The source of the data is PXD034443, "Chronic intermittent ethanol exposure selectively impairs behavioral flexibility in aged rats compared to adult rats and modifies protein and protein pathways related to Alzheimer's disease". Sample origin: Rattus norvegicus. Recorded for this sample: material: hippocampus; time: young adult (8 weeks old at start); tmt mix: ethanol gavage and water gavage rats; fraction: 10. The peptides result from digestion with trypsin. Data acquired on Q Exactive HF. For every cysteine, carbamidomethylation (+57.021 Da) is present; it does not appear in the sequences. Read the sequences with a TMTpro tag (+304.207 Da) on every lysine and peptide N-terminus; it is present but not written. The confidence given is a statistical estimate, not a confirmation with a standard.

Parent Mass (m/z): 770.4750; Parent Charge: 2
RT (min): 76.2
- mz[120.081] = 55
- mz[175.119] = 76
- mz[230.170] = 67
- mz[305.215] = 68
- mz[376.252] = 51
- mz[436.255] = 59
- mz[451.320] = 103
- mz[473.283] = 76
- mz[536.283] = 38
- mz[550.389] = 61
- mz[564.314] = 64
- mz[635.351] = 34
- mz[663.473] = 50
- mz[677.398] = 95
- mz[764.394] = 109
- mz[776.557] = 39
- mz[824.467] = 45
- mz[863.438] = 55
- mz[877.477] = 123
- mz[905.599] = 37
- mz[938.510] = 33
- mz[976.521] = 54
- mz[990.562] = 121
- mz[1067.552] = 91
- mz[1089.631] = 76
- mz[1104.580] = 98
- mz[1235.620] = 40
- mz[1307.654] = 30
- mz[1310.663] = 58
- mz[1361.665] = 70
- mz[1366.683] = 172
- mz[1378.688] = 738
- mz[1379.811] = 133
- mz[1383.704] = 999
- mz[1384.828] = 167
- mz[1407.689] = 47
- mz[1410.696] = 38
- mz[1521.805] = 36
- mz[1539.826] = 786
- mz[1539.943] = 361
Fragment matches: whole tag = 305.215, b_1 = 376.252, y_1 = 451.320, b_2 = 536.283, y_2 = 550.389, b_3 = 635.351, y_3 = 663.473, b_4 = 764.394, y_4 = 776.557, b_5 = 877.477, y_5 = 905.599, b_6 = 990.562, b_7 = 1089.631, precursor = 1539.943
Candidates, best first:
- ACVELLVK: 0.99
Modified residues: only the fixed ones; Elemental formula: C57[13C]14H124N12[15N]4O18S; Monoisotopic mass: 1538.9351 Da; Mass error: +0.2 ppm; Intensity explained: 23%; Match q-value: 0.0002; Measured neutral mass: 1538.935 Da; Residues whose order the peaks leave open: none